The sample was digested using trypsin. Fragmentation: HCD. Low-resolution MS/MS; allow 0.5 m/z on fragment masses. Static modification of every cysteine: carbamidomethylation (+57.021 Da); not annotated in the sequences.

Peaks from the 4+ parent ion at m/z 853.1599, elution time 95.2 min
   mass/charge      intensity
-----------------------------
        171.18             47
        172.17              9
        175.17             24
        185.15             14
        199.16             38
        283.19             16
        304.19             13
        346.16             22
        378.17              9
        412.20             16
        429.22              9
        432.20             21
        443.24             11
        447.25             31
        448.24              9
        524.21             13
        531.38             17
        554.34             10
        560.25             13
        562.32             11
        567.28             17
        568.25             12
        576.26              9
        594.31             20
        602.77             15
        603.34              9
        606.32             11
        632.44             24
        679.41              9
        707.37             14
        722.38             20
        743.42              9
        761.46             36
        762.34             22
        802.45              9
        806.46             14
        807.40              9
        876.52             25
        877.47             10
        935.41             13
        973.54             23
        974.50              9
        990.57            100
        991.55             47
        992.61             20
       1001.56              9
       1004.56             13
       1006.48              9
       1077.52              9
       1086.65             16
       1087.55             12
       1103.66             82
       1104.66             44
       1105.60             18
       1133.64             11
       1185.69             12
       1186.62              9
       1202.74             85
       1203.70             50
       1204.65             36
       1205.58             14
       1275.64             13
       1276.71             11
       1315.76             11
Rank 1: VVFTDCPGQEAALLTDDDFIVLNDETVQER
Confidence: confident
Mods: only the fixed ones; Theoretical neutral mass: 3408.6031 Da; Intensity explained: 59%; Cleavages seen: 18 of 29; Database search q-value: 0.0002; Observed mass: 3408.610 Da; Order not shown by the fragments: P7-Q9, L13-F19, N23-D24
Assigned peaks: 990.57 y8, 1202.74 y10, 1103.66 y9, 171.18 a2, 991.55 y8 iso1, 199.16 b2, 761.46 y6, 447.25 b4, 876.52 y7 or b8, 632.44 y5, 175.17 y1, 973.54 y8-NH3, 346.16 b3, 762.34 y6 iso1, 432.20 y3, 722.38 b6, 531.38 y4, 304.19 y2, 1004.56 b9, 1275.64 b12, 1185.69 y10-NH3, 562.32 b5, 1315.76 y11, 1276.71 b12 iso1, 1133.64 b10, 448.24 b4 iso1, 743.42 y6-H2O